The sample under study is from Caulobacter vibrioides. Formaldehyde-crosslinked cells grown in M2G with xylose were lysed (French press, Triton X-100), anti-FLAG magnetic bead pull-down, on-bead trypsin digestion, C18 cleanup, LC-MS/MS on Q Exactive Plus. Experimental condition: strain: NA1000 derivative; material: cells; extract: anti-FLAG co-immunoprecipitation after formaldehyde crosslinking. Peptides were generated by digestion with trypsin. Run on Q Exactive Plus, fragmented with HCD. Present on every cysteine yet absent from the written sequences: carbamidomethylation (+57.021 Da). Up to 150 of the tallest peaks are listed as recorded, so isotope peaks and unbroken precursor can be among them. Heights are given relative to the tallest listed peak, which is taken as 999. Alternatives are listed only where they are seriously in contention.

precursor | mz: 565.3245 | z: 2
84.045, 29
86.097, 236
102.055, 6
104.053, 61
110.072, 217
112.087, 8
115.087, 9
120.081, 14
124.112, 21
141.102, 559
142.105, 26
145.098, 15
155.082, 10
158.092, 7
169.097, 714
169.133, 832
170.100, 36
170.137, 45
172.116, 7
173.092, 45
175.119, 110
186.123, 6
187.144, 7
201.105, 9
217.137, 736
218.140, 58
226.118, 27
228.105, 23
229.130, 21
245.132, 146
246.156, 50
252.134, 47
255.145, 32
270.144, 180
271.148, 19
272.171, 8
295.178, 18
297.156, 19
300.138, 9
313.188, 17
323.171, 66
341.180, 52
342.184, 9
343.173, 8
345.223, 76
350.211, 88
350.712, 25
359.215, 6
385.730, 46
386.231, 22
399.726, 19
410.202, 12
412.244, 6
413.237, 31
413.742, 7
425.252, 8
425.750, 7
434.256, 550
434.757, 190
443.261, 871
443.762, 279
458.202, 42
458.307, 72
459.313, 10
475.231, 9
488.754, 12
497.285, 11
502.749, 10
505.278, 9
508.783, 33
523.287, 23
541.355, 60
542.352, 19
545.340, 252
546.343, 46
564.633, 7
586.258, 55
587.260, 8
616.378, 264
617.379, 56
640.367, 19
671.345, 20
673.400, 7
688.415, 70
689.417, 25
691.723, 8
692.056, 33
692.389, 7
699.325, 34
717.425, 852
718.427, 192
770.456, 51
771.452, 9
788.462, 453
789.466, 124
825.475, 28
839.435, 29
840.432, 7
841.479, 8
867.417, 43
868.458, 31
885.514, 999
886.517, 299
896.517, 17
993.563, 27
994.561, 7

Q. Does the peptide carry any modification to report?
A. No, none.

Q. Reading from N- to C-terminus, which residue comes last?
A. Arginine [R].

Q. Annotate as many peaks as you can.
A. imm. L/I = 86.097 | imm. M = 104.053 | imm. R-NH3 = 112.087 | int(PA-CO) = 141.102 | int(PA-CO) 13C = 142.105 | int(AT-CO) = 145.098 | int(AT-H2O) = 155.082 | y1-NH3 = 158.092 | int(PA) = 169.097 | int(PA) 13C = 170.100 | int(AT) = 173.092 | y1 = 175.119 | a2 = 217.137 | a2 13C = 218.140 | y2-NH3 = 229.130 | b2 = 245.132 | y2 = 246.156 | int(PAT-H2O) = 252.134 | int(PAT) = 270.144 | int(PAT) 13C = 271.148 | int(MPA) = 300.138 | int(PATA) = 341.180 | int(PATA) 13C = 342.184 | y3 = 345.223 | y7-H2O 2+ = 350.211 | y7-H2O 2+ 13C = 350.712 | y7 2+ = 359.215 | y8-H2O 2+ = 385.730 | y8-H2O 2+ 13C = 386.231 | y9-H2O 2+ = 434.256 | y9-H2O 2+ 13C = 434.757 | y9 2+ = 443.261 | y9 2+ 13C = 443.762 | y4 = 458.307 | y4 13C = 459.313 | y10 2+ = 508.783 | y5 = 545.340 | y5 13C = 546.343 | y6 = 616.378 | y6 13C = 617.379 | y7 = 717.425 | y7 13C = 718.427 | y8-H2O = 770.456 | y8 = 788.462 | y8 13C = 789.466 | y9 = 885.514 | y9 13C = 886.517

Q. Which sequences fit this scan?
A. LMPATASLVAR (very high, 99%)

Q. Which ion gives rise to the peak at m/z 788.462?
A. What appears at m/z 788.462 is y8, namely the last 8 residues (ATASLVAR), charge 1+.

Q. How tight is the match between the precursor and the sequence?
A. The calculated value is m/z 565.3235, and the resulting error is +1.7 ppm.

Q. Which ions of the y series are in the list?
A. y1, y2, y3, y4, y5, y6, y7, y8, y9 and y10.